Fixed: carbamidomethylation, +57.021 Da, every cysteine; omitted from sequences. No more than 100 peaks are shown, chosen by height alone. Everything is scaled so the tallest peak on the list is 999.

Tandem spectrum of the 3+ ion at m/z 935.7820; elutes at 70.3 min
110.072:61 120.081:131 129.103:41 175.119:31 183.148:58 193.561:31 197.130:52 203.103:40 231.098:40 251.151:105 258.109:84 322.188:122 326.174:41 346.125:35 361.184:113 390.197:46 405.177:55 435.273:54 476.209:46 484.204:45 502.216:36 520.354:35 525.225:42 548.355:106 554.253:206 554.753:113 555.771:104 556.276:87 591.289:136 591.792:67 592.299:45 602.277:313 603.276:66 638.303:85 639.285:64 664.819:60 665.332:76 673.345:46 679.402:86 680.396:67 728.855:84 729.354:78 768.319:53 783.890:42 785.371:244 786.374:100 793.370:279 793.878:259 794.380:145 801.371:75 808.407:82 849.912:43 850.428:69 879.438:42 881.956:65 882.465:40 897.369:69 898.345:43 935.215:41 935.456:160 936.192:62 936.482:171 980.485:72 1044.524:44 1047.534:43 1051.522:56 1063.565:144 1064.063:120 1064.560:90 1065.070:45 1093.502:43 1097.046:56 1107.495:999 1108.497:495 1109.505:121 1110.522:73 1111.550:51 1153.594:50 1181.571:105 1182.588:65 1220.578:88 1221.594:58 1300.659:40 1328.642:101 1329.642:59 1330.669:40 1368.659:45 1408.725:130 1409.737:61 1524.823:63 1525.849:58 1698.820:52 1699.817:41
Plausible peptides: {"SYHHLFPLDAFQEIPLEEYN[Deamidated]GER": "90%"}
Formula: C129H181N31O40 | Matched intensity: 60% | Precursor neutral mass: 2804.324 Da | Residues whose order the peaks leave open: S1-H4, P7-D9, P15-L16, E18-Y19, G21-E22
Assigned peaks: 1107.495 is y9, 1108.497 is y9 13C, 602.277 is y10-NH3²⁺, 793.370 is b13²⁺, 793.878 is b13²⁺ 13C, 785.371 is b6, 554.253 is y9²⁺, 794.380 is b13²⁺ 13C2, 591.289 is b10²⁺, 120.081 is imm. F, 1109.505 is y9 13C2, 361.184 is y3, 554.753 is y9²⁺ 13C, 1181.571 is b10, 251.151 is internal HL, 555.771 is b9²⁺, 1328.642 is b11, 786.374 is b6 13C, 1220.578 is y10, 556.276 is b9²⁺ 13C, 638.303 is b5, 258.109 is internal QE, 728.855 is b12²⁺, 729.354 is b12²⁺ 13C, 1110.522 is b9, 897.369 is y7, 591.792 is b10²⁺ 13C, 110.072 is imm. H, 664.819 is b11²⁺, 1329.642 is b11 13C, 405.177 is internal FQE, 768.319 is y6, 1698.820 is b14, 476.209 is y4, 849.912 is b14²⁺, 525.225 is b4, 1699.817 is b14 13C, 175.119 is y1

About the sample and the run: The analysed material came from Homo sapiens. The protease used was trypsin. MS instrument: Q Exactive Plus | fragmentation: HCD.